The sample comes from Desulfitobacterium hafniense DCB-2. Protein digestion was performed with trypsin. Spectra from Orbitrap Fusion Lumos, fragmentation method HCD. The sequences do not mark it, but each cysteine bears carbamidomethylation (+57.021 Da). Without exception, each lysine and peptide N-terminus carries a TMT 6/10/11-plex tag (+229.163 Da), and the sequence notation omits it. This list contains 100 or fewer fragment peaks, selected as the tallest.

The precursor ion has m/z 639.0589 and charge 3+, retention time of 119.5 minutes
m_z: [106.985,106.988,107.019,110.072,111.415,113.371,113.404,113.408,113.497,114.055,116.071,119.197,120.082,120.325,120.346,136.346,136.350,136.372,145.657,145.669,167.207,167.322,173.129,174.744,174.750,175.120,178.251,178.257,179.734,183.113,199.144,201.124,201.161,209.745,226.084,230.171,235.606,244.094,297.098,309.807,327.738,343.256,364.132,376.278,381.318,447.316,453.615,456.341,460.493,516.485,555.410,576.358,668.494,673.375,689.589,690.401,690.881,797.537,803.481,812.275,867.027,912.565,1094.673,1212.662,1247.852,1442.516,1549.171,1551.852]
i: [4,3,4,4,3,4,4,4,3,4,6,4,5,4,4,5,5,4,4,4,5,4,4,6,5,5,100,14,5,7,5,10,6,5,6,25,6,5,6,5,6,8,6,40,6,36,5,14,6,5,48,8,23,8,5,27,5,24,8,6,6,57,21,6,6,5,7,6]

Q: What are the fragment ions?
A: 376.278 y1 +K, 447.316 y2 +A, 576.358 y3 +E, 690.401 y4 +N, 803.481 y5 +L, 343.256 b1 +L, 456.341 b2 +I, 555.410 b3 +V, 668.494 b4 +L, 797.537 b5 +E, 912.565 b6 +D, 673.375 y4-17, 1094.673 b8-18, 173.129 internal-LS-28, 183.113 internal-LS-18, 201.124 internal-LS, 226.084 internal-NE-18, 244.094 internal-NE, 230.171 intact tag

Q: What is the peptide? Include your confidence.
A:
1. LIVLEDLSLNEAK (confidence 99%)

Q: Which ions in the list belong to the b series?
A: b1, b2, b3, b4, b5 and b6.

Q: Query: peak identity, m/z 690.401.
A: Peak m/z 690.401 -> y4: the last 4 residues (NEAK), charge 1+.

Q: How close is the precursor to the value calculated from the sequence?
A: Theoretical m/z 639.0554; mass error +5.5 ppm.